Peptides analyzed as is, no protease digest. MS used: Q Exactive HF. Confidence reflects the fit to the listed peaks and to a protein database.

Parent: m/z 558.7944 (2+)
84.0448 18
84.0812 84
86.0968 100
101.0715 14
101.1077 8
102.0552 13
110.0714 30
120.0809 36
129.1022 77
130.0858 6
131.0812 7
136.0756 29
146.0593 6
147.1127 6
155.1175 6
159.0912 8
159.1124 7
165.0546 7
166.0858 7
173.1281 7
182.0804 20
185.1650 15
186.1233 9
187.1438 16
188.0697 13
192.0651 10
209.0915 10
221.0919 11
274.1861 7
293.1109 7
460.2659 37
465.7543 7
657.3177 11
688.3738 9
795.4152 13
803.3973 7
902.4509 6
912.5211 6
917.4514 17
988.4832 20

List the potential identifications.
KANDLDVRW (99%)

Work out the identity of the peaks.
imm(K-NH3) 84.0812
imm(L/I) 86.0968
a1 101.1077
imm(W) 159.0912
y3 460.2659
b6 657.3177
y5 688.3738
y6 803.3973
y7 917.4514
y8 988.4832